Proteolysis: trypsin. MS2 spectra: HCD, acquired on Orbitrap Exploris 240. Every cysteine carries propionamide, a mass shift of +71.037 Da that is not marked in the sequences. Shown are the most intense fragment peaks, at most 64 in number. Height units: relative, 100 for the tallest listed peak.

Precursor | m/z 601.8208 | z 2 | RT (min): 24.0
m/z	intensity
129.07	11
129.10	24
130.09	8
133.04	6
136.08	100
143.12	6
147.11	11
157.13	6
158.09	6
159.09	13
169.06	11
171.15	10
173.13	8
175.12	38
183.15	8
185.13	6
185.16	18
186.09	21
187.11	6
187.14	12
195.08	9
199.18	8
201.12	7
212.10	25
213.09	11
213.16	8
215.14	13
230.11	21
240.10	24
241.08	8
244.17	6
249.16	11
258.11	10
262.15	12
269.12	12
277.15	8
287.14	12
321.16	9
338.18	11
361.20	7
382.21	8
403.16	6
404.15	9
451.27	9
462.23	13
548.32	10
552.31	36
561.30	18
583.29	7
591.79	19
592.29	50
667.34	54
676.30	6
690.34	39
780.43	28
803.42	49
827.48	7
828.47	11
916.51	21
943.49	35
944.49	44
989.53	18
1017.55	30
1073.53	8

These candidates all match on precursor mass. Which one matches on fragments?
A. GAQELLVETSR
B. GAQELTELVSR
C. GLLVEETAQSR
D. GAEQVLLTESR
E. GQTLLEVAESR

(E)

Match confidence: 99%
What each peak is:
  158.09 a2
  169.06 b2-NH3
  175.12 y1
  186.09 b2
  262.15 y2
  269.12 b3-H2O
  287.14 b3
  382.21 b4-H2O
  462.23 y4
  561.30 y5
  690.34 y6
  803.42 y7
  916.51 y8
  1017.55 y9
Likely interfering peptide: QEYLDTLYR/2 at m/z 600.80, with b2 258.11, y2 338.18, y3 451.27, y4 552.31, y5 667.34, y6 780.43, y7 943.49